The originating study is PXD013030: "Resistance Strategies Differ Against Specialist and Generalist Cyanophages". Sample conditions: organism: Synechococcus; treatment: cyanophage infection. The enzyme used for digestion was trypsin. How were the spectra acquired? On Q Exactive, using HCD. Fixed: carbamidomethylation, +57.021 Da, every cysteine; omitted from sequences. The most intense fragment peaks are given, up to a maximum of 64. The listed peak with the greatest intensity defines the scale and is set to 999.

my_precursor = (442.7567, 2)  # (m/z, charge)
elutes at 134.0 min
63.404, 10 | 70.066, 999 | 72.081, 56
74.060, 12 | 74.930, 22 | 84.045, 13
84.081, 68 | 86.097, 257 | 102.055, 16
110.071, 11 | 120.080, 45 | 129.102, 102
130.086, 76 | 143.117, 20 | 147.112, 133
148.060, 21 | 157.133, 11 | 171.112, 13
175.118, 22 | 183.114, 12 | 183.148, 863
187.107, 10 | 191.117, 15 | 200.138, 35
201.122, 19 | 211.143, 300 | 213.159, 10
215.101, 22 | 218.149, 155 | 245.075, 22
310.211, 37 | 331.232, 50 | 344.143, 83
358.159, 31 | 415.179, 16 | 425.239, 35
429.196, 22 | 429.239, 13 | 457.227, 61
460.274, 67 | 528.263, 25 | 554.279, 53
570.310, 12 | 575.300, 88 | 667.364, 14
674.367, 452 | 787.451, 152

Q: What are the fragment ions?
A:
ion	m/z
Imm-P	70.07
Imm-V	72.08
Imm-E-H2O	84.05
Imm-K-NH3	84.08
Imm-L/I	86.10
Imm-E	102.06
y(1)-H2O	129.10
y(1)-NH3	130.09
y(1)	147.11
a(2)	183.15
int(VD-CO)	187.11
y(2)-H2O	200.14
y(2)-NH3	201.12
b(2)	211.14
int(IV)	213.16
int(VD)	215.10
y(2)	218.15
int(DE)	245.08
b(3)	310.21
y(3)	331.23
int(VDE)	344.14
int(DEI)	358.16
b(4)	425.24
int(DEIA)	429.20
int(IVDE)	457.23
y(4)	460.27
b(5)	554.28
y(5)	575.30
b(6)	667.36
y(6)	674.37
y(7)	787.45

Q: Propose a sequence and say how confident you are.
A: PIVDEIAK
Assignment confidence: confident

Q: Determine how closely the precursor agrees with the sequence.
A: Calculation gives m/z 442.7580, hence an error of -3.0 ppm.

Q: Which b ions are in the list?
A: b2, b3, b4, b5 and b6.

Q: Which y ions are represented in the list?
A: y1, y2, y3, y4, y5, y6 and y7.